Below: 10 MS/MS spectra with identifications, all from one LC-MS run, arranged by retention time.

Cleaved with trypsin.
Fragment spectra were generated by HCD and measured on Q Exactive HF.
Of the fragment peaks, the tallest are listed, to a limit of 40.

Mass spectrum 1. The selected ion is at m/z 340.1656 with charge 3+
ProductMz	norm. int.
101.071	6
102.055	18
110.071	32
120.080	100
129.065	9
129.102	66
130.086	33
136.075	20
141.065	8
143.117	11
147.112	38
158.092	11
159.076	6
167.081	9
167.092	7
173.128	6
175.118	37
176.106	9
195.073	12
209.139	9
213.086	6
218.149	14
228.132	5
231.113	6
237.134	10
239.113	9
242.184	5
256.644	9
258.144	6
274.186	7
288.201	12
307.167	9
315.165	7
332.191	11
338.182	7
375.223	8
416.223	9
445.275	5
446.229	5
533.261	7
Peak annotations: y1 (147.112); y3 (375.223); y4^2 (256.644); y5^2 (307.167); y1-H2O (129.102); y1-NH3 (130.086); y2-H2O (258.144); a1 (102.055); internal-HV-CO (209.139); internal-HV (237.134); internal-TH (239.113); internal-THV (338.182); imm H (110.071); imm F (120.080)
Best hit: EEFTHVEK (high)
Molecular formula: C45H67N11O16
Mass error: -1.7 ppm
Bonds covered: 4 of 7
Precursor neutral mass: 1017.475 Da

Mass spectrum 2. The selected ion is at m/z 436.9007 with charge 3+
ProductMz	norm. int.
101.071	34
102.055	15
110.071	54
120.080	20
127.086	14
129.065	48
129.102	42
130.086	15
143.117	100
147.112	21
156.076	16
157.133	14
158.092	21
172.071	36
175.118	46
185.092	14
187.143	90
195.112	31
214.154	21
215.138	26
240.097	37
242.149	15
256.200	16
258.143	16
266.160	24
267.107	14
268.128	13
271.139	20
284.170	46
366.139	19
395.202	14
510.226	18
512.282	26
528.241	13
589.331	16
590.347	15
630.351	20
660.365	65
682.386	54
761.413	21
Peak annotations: y1 (147.112); y2 (284.170); y4 (512.282); y6 (682.386); b5 (528.241); y1-H2O (129.102); y1-NH3 (130.086); y2-H2O (266.160); y3-H2O (395.202); b2-H2O (240.097); b5-H2O (510.226); a1 (102.055); internal-GNV (271.139); imm Q (101.071); imm H (110.071)
Best hit: EQGNVVGIVEHK (fairly high)
Molecular formula: C56H93N17O19
Mass error: -2.4 ppm
Bonds covered: 5 of 11
Precursor neutral mass: 1307.680 Da

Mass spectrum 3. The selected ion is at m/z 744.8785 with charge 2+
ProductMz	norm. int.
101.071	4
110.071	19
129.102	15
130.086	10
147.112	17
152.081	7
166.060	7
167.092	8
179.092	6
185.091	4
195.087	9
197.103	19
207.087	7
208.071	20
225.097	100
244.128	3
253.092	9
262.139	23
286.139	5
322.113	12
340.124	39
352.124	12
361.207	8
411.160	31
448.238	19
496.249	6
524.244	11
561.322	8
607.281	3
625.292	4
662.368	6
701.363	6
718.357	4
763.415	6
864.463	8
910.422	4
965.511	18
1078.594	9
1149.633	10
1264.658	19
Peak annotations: y1 (147.112); y2 (262.139); y3 (361.207); y4 (448.238); y5 (561.322); y6 (662.368); y7 (763.415); y8 (864.463); y9 (965.511); y10 (1078.594); y11 (1149.633); y12 (1264.658); y13^2 (701.363); b2 (225.097); b3 (340.124); b4 (411.160); b5 (524.244); b6 (625.292); y1-H2O (129.102); y1-NH3 (130.086); y2-H2O (244.128); b2-H2O (207.087); b3-H2O (322.113); b6-H2O (607.281); b9-H2O (910.422); a2 (197.103); a5 (496.249); internal-HD (253.092); imm H (110.071)
Best hit: SHDALTTTTLSVDK (high)
Molecular formula: C62H105N17O25
Mass error: -2.9 ppm
Bonds covered: 13 of 13
Precursor neutral mass: 1487.742 Da

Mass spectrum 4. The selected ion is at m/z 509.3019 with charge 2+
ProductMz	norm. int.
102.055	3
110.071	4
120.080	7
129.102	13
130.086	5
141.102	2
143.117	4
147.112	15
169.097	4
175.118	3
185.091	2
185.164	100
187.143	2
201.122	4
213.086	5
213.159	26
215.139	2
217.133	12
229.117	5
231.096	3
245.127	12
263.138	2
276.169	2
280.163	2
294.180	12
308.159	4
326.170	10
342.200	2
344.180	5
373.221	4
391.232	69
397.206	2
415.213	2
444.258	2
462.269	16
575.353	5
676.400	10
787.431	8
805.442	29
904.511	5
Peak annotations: y1 (147.112); y2 (294.180); y3 (391.232); y4 (462.269); y5 (575.353); y6 (676.400); y7 (805.442); y8 (904.511); b2 (213.159); b3 (342.200); y1-H2O (129.102); y1-NH3 (130.086); y2-H2O (276.169); y3-H2O (373.221); y4-H2O (444.258); y7-H2O (787.431); a2 (185.164); internal-AP-CO (141.102); internal-AP (169.097); internal-TL-CO (187.143); internal-VE-CO (201.122); internal-ET-H2O (213.086); internal-TL (215.139); internal-PF-CO (217.133); internal-VE (229.117); internal-ET (231.096); internal-PF (245.127); internal-ETL-H2O (326.170); internal-ETL (344.180); imm E (102.055); imm F (120.080)
Best hit: LVETLAPFK (high)
Molecular formula: C49H80N10O13
Mass error: -1.4 ppm
Bonds covered: 8 of 8
Precursor neutral mass: 1016.589 Da

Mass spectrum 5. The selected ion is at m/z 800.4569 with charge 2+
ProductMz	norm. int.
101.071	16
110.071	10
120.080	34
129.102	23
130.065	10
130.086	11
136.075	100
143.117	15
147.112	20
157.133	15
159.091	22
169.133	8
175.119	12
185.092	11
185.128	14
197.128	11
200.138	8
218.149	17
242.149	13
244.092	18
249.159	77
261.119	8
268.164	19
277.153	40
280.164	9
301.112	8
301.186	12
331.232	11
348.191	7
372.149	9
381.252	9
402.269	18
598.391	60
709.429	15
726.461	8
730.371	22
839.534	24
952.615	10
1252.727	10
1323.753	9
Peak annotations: y1 (147.112); y2 (218.149); y3 (331.232); y4 (402.269); y6 (598.391); y8 (839.534); y9 (952.615); y12 (1252.727); y13 (1323.753); b2 (277.153); b3 (348.191); y1-H2O (129.102); y1-NH3 (130.086); y2-H2O (200.138); y7-NH3 (709.429); a2 (249.159); internal-AL-CO (157.133); internal-PV-CO (169.133); internal-AL (185.128); internal-PV (197.128); internal-QL (242.149); internal-DQ (244.092); internal-PVA (268.164); internal-GDQ (301.112); internal-AGDQ (372.149); imm Q (101.071); imm Y (136.075)
Best hit: LYAGDQLLQPVALAK (high)
Molecular formula: C74H122N18O21
Mass error: -2.5 ppm
Bonds covered: 9 of 14
Precursor neutral mass: 1598.899 Da

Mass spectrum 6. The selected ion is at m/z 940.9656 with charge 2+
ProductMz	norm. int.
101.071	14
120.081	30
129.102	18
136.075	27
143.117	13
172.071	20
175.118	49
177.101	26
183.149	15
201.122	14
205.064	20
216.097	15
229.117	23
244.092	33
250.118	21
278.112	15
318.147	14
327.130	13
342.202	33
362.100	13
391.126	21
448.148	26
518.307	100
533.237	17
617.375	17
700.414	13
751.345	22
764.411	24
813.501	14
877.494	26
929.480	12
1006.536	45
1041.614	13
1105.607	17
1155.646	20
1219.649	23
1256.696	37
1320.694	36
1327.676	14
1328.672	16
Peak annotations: y1 (175.118); y4 (518.307); y5 (617.375); y6 (764.411); y7 (877.494); y8 (1006.536); y9 (1105.607); y10 (1219.649); y11 (1320.694); b2 (244.092); b3 (391.126); b4 (448.148); y6-CH4SO (700.414); y7-CH4SO (813.501); y10-CH4SO (1155.646); y11-CH4SO (1256.696); b3-CH4SO (327.130); a2 (216.097); internal-VE-CO (201.122); internal-M(+15.99)G (205.064); internal-VE (229.117); internal-M(+15.99)GL (318.147); internal-VEI (342.202); imm F (120.081)
Best hit: NEM(+15.99)GLTNVEIM(+15.99)VPFVR (high)
Molecular formula: C81H133N21O26S2
Mass error: -0.3 ppm
Bonds covered: 12 of 15
Precursor neutral mass: 1879.917 Da

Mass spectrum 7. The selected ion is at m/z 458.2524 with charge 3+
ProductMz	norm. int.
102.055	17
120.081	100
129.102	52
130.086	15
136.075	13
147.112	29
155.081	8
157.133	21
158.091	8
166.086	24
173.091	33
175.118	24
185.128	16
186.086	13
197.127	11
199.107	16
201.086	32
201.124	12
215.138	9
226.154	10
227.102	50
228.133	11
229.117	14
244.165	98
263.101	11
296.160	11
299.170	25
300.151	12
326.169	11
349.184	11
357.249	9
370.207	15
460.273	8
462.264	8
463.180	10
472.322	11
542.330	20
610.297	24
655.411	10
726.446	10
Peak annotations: y1 (147.112); y2 (244.165); y3 (357.249); y5 (542.330); y6 (655.411); y7 (726.446); b2 (201.086); b4 (463.180); y1-H2O (129.102); y1-NH3 (130.086); y2-H2O (226.154); a2 (173.091); internal-LA-CO (157.133); internal-NA-CO (158.091); internal-LA (185.128); internal-NA (186.086); internal-DL-CO (201.124); internal-LN (228.133); internal-DL (229.117); internal-FD (263.101); internal-ALN (299.170); internal-AALN (370.207); imm E (102.055); imm F (120.081)
Best hit: AEFDLAALNALPK (high)
Molecular formula: C63H101N15O19
Mass error: -3.2 ppm
Bonds covered: 8 of 12
Precursor neutral mass: 1371.735 Da

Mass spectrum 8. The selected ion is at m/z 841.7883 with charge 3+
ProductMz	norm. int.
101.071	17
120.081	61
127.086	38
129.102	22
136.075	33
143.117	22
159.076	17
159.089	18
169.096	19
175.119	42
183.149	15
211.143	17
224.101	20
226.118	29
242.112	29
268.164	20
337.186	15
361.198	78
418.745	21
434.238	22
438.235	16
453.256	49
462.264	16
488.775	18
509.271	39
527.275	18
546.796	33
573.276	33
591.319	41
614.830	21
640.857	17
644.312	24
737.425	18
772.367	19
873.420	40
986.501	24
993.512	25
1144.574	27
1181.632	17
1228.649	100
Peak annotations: y1 (175.119); y2 (361.198); y4 (573.276); y5 (644.312); y6 (772.367); y7 (873.420); y8 (986.501); y10 (1144.574); b3 (268.164); b13 (1181.632); b11-H2O (993.512); imm Q (101.071); imm W (159.089)
Best hit: VPAVLAC(+57.02)GVGSVAVVSAITQAPDWR (fairly high)
Molecular formula: C112H183N31O33S
Mass error: +4.6 ppm
Bonds covered: 10 of 24
Precursor neutral mass: 2522.343 Da

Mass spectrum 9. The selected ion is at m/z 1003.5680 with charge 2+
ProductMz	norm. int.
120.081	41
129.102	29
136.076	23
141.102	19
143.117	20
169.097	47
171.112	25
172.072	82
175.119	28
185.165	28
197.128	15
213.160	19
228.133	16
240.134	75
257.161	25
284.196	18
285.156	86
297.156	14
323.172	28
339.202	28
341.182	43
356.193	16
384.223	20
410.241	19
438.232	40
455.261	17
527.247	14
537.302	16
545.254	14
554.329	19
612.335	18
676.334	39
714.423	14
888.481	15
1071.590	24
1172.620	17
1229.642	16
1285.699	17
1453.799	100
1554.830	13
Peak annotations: y1 (175.119); y8 (714.423); y11 (1071.590); y13 (1285.699); y15 (1453.799); y16 (1554.830); b2 (213.160); y2-NH3 (257.161); y19-H2O^2 (888.481); a2 (185.165); internal-LGG (228.133); internal-PAA (240.134); internal-VPAA (339.202); internal-PAAT (341.182); internal-PAATP (438.232)
Best hit: IVPAATPATLDEIAAALGGVR (fairly high)
Molecular formula: C89H152N24O28
Mass error: +0.3 ppm
Bonds covered: 7 of 20
Precursor neutral mass: 2005.121 Da
Probably co-isolated: GNLVAVISDGTAILGLGDLGPLASKPVM(+15.99)EGK, charge 3, m/z 1003.55; its peaks: b2 (172.072); b3 (285.156); b4 (384.223); b5 (455.261); b6 (554.329); y6 (676.334)

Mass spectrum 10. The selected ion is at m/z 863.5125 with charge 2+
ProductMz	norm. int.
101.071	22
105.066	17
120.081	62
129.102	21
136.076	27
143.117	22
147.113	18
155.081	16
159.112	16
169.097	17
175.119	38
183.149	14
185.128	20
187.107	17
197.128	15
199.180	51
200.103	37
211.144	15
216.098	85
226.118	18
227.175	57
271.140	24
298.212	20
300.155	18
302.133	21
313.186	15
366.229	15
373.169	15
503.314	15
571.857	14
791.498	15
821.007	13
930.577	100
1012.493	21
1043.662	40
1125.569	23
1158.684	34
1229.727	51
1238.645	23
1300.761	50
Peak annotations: y1 (175.119); y8 (930.577); y9 (1043.662); y10 (1158.684); y11 (1229.727); y12 (1300.761); b2 (227.175); b3 (298.212); a2 (199.180); internal-LP-CO (183.149); internal-LA (185.128); internal-AQ (200.103); internal-LP (211.144); internal-AQA (271.140); internal-ADL (300.155); internal-LAQ (313.186); imm Q (101.071); imm F (120.081)
Best hit: LLAQAADLPILFLTAR (high)
Molecular formula: C81H136N20O21
Mass error: -4.9 ppm
Bonds covered: 8 of 15
Precursor neutral mass: 1725.010 Da